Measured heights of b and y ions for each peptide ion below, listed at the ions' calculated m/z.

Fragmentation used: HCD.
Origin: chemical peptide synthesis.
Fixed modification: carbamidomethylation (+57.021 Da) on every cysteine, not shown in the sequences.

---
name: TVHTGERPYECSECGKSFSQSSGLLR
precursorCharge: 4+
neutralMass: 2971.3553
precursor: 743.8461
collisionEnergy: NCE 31
data:
- mz: 175.119
  I: 12
  label: "y1"
- mz: 201.123
  I: 14
  label: "b2"
- mz: 288.203
  I: 4
  label: "y2"
- mz: 338.182
  I: 52
  label: "b3"
- mz: 391.201
  I: 4
  label: "b7^2"
- mz: 439.230
  I: 11
  label: "b4"
- mz: 458.309
  I: 10
  label: "y4"
- mz: 541.285
  I: 3
  label: "y10^2"
- mz: 545.341
  I: 12
  label: "y5"
- mz: 585.781
  I: 3
  label: "b10^2"
- mz: 605.333
  I: 4
  label: "y11^2"
- mz: 625.294
  I: 2
  label: "b6"
- mz: 632.373
  I: 43
  label: "y6"
- mz: 633.844
  I: 4
  label: "y12^2"
- mz: 660.284
  I: 8
  label: "b17^3"
- mz: 709.307
  I: 9
  label: "b18^3"
- mz: 709.312
  I: 9
  label: "b12^2"
- mz: 713.859
  I: 16
  label: "y13^2"
- mz: 731.330
  I: 8
  label: "y19^3"
- mz: 738.318
  I: 6
  label: "b19^3"
- mz: 760.431
  I: 24
  label: "y7"
- mz: 773.833
  I: 14
  label: "b13^2"
- mz: 783.363
  I: 4
  label: "y20^3"
- mz: 826.378
  I: 4
  label: "y21^3"
- mz: 845.385
  I: 43
  label: "y22^3"
- mz: 847.463
  I: 44
  label: "y8"
- mz: 853.849
  I: 4
  label: "b14^2"
- mz: 879.067
  I: 100
  label: "y23^3"
- mz: 882.359
  I: 11
  label: "b15^2"
- mz: 901.912
  I: 7
  label: "y16^2"
- mz: 924.754
  I: 66
  label: "y24^3"
- mz: 946.407
  I: 7
  label: "b16^2"
- mz: 994.532
  I: 20
  label: "y9"
- mz: 1081.564
  I: 36
  label: "y10"
- mz: 1096.491
  I: 5
  label: "y19^2"

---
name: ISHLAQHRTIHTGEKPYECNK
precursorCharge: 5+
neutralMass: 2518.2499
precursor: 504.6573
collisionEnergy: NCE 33
data:
- mz: 147.113
  I: 35
  label: "y1"
- mz: 201.123
  I: 29
  label: "b2"
- mz: 261.156
  I: 21
  label: "y2"
- mz: 338.182
  I: 44
  label: "b3"
- mz: 405.676
  I: 66
  label: "y6^2"
- mz: 421.186
  I: 19
  label: "y3"
- mz: 432.242
  I: 14
  label: "b11^3"
- mz: 522.789
  I: 19
  label: "b9^2"
- mz: 550.229
  I: 23
  label: "y4"
- mz: 562.756
  I: 21
  label: "y9^2"
- mz: 613.280
  I: 30
  label: "y10^2"
- mz: 623.972
  I: 28
  label: "y15^3"
- mz: 713.292
  I: 28
  label: "y5"
- mz: 728.032
  I: 67
  label: "y18^3"
- mz: 810.345
  I: 100
  label: "y6"

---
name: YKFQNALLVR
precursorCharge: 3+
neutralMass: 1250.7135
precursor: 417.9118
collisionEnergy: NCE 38
data:
- mz: 175.119
  I: 71
  label: "y1"
- mz: 194.139
  I: 1
  label: "y3^2"
- mz: 274.187
  I: 39
  label: "y2"
- mz: 292.166
  I: 8
  label: "b2"
- mz: 387.271
  I: 100
  label: "y3"
- mz: 439.234
  I: 5
  label: "b3"
- mz: 500.355
  I: 51
  label: "y4"
- mz: 567.293
  I: 3
  label: "b4"
- mz: 571.393
  I: 12
  label: "y5"
- mz: 681.336
  I: 2
  label: "b5"
- mz: 685.436
  I: 7
  label: "y6"
- mz: 752.373
  I: 1
  label: "b6"
- mz: 813.494
  I: 2
  label: "y7"
- mz: 960.562
  I: 2
  label: "y8"

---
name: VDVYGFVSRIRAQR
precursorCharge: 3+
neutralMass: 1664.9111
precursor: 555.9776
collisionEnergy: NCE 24
data:
- mz: 175.119
  I: 22
  label: "y1"
- mz: 215.103
  I: 44
  label: "b2"
- mz: 314.171
  I: 50
  label: "b3"
- mz: 493.304
  I: 10
  label: "y8^2"
- mz: 566.839
  I: 12
  label: "y9^2"
- mz: 595.349
  I: 69
  label: "y10^2"
- mz: 676.881
  I: 100
  label: "y11^2"
- mz: 726.415
  I: 60
  label: "y12^2"
- mz: 746.407
  I: 16
  label: "b13^2"
- mz: 783.929
  I: 49
  label: "y13^2"

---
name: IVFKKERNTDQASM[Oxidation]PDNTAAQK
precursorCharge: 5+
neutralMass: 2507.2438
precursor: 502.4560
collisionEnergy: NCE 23
data:
- mz: 147.113
  I: 42
  label: "y1"
- mz: 213.160
  I: 35
  label: "b2"
- mz: 259.650
  I: 8
  label: "y5^2"
- mz: 275.171
  I: 8
  label: "y2"
- mz: 346.208
  I: 46
  label: "y3"
- mz: 411.231
  I: 25
  label: "b10^3"
- mz: 417.246
  I: 71
  label: "y4"
- mz: 422.712
  I: 33
  label: "y8^2"
- mz: 453.917
  I: 25
  label: "b11^3"
- mz: 477.597
  I: 28
  label: "b12^3"
- mz: 506.607
  I: 40
  label: "b13^3"
- mz: 518.293
  I: 59
  label: "y5"
- mz: 555.619
  I: 36
  label: "b14^3"
- mz: 588.604
  I: 28
  label: "y16^3"
- mz: 616.343
  I: 100
  label: "b10^2"
- mz: 632.336
  I: 70
  label: "y6"
- mz: 664.327
  I: 13
  label: "b17^3"
- mz: 680.373
  I: 39
  label: "b11^2"
- mz: 698.009
  I: 11
  label: "b18^3"
- mz: 715.891
  I: 21
  label: "b12^2"
- mz: 759.407
  I: 21
  label: "b13^2"
- mz: 832.925
  I: 32
  label: "b14^2"
- mz: 844.416
  I: 13
  label: "y8"

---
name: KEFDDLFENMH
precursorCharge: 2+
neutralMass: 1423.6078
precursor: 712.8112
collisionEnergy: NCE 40
data:
- mz: 156.077
  I: 100
  label: "y1"
- mz: 258.145
  I: 6
  label: "b2"
- mz: 287.117
  I: 13
  label: "y2"
- mz: 401.160
  I: 8
  label: "y3"
- mz: 405.213
  I: 4
  label: "b3"
- mz: 520.240
  I: 4
  label: "b4"
- mz: 530.203
  I: 5
  label: "y4"
- mz: 635.267
  I: 4
  label: "b5"
- mz: 635.276
  I: 4
  label: "b10^2"
- mz: 677.271
  I: 4
  label: "y5"
- mz: 748.351
  I: 4
  label: "b6"
- mz: 790.355
  I: 2
  label: "y6"
- mz: 895.420
  I: 2
  label: "b7"
- mz: 905.382
  I: 1
  label: "y7"
- mz: 1024.462
  I: 1
  label: "b8"
- mz: 1138.505
  I: 1
  label: "b9"
- mz: 1167.478
  I: 1
  label: "y9"

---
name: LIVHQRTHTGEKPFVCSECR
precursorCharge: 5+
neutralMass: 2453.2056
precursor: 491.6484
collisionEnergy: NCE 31
data:
- mz: 175.119
  I: 13
  label: "y1"
- mz: 227.175
  I: 23
  label: "b2"
- mz: 335.150
  I: 67
  label: "y2"
- mz: 464.192
  I: 37
  label: "y3"
- mz: 527.726
  I: 14
  label: "y8^2"
- mz: 551.224
  I: 100
  label: "y4"
- mz: 664.644
  I: 67
  label: "y16^3"
- mz: 710.330
  I: 58
  label: "y17^3"
- mz: 711.255
  I: 89
  label: "y5"
- mz: 735.329
  I: 19
  label: "y12^2"
- mz: 810.323
  I: 26
  label: "y6"
- mz: 1054.444
  I: 19
  label: "y8"

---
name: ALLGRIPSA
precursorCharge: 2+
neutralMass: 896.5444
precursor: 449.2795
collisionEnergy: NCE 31
data:
- mz: 177.087
  I: 1
  label: "y2"
- mz: 185.128
  I: 23
  label: "b2"
- mz: 274.140
  I: 14
  label: "y3"
- mz: 357.219
  I: 3
  label: "y7^2"
- mz: 387.224
  I: 1
  label: "y4"
- mz: 511.335
  I: 8
  label: "b5"
- mz: 543.325
  I: 2
  label: "y5"
- mz: 600.346
  I: 53
  label: "y6"
- mz: 624.419
  I: 5
  label: "b6"
- mz: 713.430
  I: 100
  label: "y7"
- mz: 826.515
  I: 3
  label: "y8"